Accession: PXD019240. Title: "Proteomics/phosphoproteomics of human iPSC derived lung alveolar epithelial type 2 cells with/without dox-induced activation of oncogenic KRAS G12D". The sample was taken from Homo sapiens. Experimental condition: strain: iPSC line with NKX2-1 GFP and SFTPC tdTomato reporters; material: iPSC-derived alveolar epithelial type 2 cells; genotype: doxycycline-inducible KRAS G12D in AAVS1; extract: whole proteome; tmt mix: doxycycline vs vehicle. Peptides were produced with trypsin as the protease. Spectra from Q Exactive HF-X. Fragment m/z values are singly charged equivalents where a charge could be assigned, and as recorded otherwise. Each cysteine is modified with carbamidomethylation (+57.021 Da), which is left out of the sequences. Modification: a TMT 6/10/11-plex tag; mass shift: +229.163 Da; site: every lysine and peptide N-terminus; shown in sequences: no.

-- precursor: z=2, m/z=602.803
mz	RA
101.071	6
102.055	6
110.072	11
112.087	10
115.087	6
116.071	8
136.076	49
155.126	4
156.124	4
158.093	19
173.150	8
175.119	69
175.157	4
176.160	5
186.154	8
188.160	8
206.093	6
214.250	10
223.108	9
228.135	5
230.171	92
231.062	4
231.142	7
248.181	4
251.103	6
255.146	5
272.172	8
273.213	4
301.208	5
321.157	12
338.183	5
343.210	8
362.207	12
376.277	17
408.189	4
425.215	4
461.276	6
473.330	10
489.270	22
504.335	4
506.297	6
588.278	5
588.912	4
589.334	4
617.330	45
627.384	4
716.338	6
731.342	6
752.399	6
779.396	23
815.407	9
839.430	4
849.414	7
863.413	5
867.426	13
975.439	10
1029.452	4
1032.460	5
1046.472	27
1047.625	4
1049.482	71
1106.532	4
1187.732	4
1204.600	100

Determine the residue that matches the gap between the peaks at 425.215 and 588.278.
The residue matching the gap of 163.063 is tyrosine (Y), residue mass 163.063.

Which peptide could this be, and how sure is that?
CVQYSYR
How sure: very strong, 99%

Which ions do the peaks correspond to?
175.119	y1
338.183	y2
425.215	y3
588.278	y4
716.338	y5
815.407	y6
489.270	b2
617.330	b3
867.426	b5
158.093	y1-NH3
321.157	y2-NH3
408.189	y3-NH3
849.414	b5-H2O
362.207	a1
461.276	a2
589.334	a3
839.430	a5
1204.600	precursor
101.071	imm Q
112.087	imm R-NH3
136.076	imm Y
230.171	intact tag

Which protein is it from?
Low-density lipoprotein receptor-related protein 2 (LRP2, P98164), residues 2753 to 2759.

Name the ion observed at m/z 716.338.
m/z 716.338 is due to y5, that is, the last 5 residues (QYSYR), charge 1+.

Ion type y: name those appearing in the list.
y1, y2, y3, y4, y5 and y6.